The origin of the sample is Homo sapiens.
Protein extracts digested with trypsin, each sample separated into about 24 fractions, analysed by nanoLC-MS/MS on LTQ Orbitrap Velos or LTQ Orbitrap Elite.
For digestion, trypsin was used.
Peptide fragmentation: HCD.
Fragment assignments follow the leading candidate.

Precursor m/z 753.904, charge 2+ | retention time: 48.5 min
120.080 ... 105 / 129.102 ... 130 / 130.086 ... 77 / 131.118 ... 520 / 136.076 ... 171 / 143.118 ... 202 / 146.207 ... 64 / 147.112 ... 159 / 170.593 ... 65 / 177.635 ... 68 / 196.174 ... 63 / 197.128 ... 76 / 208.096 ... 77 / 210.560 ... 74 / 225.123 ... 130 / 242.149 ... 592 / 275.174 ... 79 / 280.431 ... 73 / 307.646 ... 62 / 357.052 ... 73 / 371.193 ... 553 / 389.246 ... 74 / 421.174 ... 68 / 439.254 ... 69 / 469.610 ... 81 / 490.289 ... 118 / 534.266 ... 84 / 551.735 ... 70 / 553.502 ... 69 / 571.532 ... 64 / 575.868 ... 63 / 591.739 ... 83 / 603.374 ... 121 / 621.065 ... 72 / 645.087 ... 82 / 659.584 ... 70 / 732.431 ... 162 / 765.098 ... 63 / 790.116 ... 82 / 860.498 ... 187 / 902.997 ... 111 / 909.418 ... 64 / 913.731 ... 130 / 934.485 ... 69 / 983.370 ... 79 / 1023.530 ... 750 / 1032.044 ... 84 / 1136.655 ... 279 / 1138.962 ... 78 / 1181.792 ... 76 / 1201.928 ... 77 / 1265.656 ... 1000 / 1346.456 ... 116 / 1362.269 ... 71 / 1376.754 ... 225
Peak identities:
147.112	y_1 +K
389.246	y_3 +EL
490.289	y_4 +T
603.374	y_5 +L
1023.530	y_8 +YQE
1265.656	y_10 +EI
242.149	b_2 +LQ
371.193	b_3 +E
129.102	y_1-H2O
130.086	y_1-NH3
225.123	b_2-NH3
421.174	internal YQE
136.076	immonium Y
Sequence: LQEIYQELTELK 99%
Elemental formula: C68H111N15O23; Cleavages seen: 7 of 11